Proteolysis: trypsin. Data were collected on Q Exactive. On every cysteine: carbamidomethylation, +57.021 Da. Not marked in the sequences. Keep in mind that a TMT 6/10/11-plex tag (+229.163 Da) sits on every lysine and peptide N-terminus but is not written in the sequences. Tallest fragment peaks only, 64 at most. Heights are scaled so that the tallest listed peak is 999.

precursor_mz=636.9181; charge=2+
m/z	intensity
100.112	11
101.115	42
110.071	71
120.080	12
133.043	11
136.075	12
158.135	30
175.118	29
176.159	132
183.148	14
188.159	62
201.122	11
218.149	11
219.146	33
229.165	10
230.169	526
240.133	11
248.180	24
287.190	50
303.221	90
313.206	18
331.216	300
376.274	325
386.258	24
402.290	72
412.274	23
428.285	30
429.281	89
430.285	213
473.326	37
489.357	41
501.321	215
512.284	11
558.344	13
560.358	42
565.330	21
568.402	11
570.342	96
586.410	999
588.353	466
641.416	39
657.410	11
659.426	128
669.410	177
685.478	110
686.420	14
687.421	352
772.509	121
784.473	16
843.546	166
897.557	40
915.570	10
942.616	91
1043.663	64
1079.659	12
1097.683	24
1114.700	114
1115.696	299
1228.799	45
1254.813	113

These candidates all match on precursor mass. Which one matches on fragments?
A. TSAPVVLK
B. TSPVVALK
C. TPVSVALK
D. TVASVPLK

Answer D: TVASVPLK.

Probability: 99%
What each peak is:
y1 376.27
y2 489.36
y3 586.41
y4 685.48
y5 772.51
y6 843.55
y7 942.62
b1 331.22
b2 430.29
b3 501.32
b4 588.35
b5 687.42
b6 784.47
b7 897.56
y3-H2O 568.40
b2-H2O 412.27
b4-H2O 570.34
b5-H2O 669.41
a1 303.22
a2 402.29
a3 473.33
a4 560.36
a5 659.43
tag ion 230.17